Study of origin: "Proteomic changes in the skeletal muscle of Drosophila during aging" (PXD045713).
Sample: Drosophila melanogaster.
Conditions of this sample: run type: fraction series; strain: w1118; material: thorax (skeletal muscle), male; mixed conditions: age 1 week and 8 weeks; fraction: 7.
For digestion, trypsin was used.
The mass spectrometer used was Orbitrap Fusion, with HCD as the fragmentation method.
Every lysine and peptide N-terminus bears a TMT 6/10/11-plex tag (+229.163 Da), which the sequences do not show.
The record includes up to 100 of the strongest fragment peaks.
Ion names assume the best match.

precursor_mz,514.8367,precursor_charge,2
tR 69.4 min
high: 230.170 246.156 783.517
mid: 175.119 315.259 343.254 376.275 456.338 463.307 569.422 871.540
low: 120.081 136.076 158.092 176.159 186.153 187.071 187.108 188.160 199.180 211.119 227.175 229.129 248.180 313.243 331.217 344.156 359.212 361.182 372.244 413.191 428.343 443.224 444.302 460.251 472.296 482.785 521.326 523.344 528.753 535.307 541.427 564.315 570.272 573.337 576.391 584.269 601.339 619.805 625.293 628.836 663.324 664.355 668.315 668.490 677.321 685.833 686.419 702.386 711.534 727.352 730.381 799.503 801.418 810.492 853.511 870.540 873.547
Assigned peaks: y1 +R = 175.119 | y2 +A = 246.156 | y3 +D = 361.182 | y4 +V = 460.251 | y5 +I = 573.337 | y6 +L = 686.419 | b1 +I = 343.254 | b2 +L = 456.338 | b3 +I = 569.422 | b4 +V = 668.490 | b5 +D = 783.517 | y1-NH3 = 158.092 | y2-NH3 = 229.129 | y3-NH3 = 344.156 | y4-NH3 = 443.224 | a1 = 315.259 | a2 = 428.343 | a3 = 541.427 | internal DA = 187.071 | internal LI-CO = 199.180 | internal LI = 227.175 | tag ion = 230.170
Peptide call: ILIVDAR, near certain, 99%
Mods: only the fixed ones
Elemental formula: C44[13C]4H86N11[15N]O12
Monoisotopic mass: 1027.6593 Da
Error: -0.4 ppm
Backbone bonds with an ion: 6 of 6
Protein: Lateral signaling target protein 2 homolog (Dmel\CG3632, Q7YU03)
Protein positions: 379-385
Precursor neutral mass: 1027.659 Da